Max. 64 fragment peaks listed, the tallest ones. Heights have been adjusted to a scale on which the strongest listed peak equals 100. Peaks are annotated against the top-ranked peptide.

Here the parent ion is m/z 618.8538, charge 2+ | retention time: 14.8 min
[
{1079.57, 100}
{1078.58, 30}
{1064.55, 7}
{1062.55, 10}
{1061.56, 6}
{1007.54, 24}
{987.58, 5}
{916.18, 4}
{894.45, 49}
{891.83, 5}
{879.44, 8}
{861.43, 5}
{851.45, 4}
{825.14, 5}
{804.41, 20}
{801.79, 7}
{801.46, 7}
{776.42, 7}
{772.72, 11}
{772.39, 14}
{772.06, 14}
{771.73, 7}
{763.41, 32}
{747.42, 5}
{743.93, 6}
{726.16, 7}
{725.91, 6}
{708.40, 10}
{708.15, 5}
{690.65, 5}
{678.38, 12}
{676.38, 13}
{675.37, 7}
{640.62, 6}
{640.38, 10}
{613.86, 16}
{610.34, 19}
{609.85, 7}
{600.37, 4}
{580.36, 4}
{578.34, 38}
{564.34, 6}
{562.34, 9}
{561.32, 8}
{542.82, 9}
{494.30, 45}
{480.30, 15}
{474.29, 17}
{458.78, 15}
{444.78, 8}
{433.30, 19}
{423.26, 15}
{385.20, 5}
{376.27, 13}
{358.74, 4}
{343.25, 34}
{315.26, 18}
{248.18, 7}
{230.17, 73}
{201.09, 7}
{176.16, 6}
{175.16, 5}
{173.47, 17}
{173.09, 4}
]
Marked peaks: 376.27 y(1) +K[TMT6plex], 433.30 y(2) +G, 562.34 y(3) +E, 676.38 y(4) +N, 763.41 y(5) +S, 894.45 y(6) +M, 343.25 b(1) +[TMT6plex]-L, 474.29 b(2) +M, 561.32 b(3) +S, 675.37 b(4) +N, 804.41 b(5) +E, 861.43 b(6) +G, 315.26 a(1), 776.42 a(5), 609.85 precursor-H2O^2, 610.34 precursor-NH3^2, 230.17 cleaved tag
Rank 1: [TMT6plex]-LMSNEGK[TMT6plex] [near certain]
Mods: a TMT 6/10/11-plex tag on the N-terminus and a TMT 6/10/11-plex tag on K7; Elemental formula: C47[13C]8H95N11[15N]2O16S; Calculated monoisotopic mass: 1235.6950 Da; Error: -1.5 ppm; Share of listed intensity explained: 38%; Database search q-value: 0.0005; Species: Chaetomium thermophilum; Order not shown by the fragments: none

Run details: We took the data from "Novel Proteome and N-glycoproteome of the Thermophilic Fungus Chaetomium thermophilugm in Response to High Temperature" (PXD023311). Sample origin: Thermochaetoides thermophila. Sample conditions: strain: CGMCC 3.17990; material: mycelium; medium: CCM medium; time: 3 days growth; temperature: 30, 50 and 55 °C mixed in one TMT set; fraction: 5. The proteins were cleaved with trypsin. For these measurements the instrument was Q Exactive Plus and fragmentation was done by HCD.